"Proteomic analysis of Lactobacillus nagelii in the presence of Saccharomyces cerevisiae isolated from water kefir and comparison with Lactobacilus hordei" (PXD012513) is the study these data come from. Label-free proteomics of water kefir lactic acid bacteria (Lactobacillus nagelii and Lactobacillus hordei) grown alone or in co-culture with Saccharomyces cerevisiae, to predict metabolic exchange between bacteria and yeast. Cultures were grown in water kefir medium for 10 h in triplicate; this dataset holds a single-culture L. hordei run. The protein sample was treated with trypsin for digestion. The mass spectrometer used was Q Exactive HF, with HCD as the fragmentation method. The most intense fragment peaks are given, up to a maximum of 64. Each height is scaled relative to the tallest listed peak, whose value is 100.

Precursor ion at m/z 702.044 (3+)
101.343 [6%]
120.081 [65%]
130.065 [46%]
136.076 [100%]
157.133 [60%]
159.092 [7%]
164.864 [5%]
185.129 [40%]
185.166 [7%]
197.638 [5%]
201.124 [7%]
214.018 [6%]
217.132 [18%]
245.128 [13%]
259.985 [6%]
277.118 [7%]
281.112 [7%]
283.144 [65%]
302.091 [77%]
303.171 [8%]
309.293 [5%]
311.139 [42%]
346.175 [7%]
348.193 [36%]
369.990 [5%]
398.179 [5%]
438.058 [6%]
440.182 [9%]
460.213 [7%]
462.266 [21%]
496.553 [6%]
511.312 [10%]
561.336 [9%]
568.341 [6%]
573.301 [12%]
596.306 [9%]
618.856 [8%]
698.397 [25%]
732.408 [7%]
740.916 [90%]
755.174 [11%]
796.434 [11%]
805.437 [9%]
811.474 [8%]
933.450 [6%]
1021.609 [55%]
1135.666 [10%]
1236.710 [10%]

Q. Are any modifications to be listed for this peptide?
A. No, nothing to report.

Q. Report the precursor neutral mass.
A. That works out to 2103.110 Da: (m/z − 1.00728) × 3.

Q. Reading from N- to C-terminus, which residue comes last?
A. Arginine, R.

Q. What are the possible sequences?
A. AIYFEPFTNPLLHVTSVR - 0.99

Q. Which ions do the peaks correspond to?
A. 136.076 [imm. Y], 740.916 [y13^2], 120.081 [imm. F], 283.144 [int. YF-28], 157.133 [a2], 1021.609 [y9], 311.139 [int. YF], 185.129 [b2], 348.193 [b3], 698.397 [y6], 462.266 [y4], 217.132 [int. PF-28], 245.128 [int. PF], 796.434 [y14-18^2], 1135.666 [y10], 1236.710 [y11], 511.312 [y9^2], 440.182 [int. YFE], 805.437 [y14^2], 561.336 [y5], 811.474 [y7], 618.856 [y11^2], 732.408 [y13-17^2], 346.175 [int. PFT], 277.118 [int. FE], 201.124 [int. VT], 568.341 [y10^2]

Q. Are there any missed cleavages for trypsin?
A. Count: 0.

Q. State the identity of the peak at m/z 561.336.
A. Peak at m/z 561.336, assigned y5: the last 5 residues (VTSVR), charge 1+.

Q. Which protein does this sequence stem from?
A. cysteine-S-conjugate beta-lyase (BSQ49_03915, A0A3S6QNI5, Liquorilactobacillus hordei), residues 138 to 155.

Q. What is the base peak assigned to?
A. The peak at m/z 136.076 belongs to imm. Y, i.e. the immonium ion of tyrosine.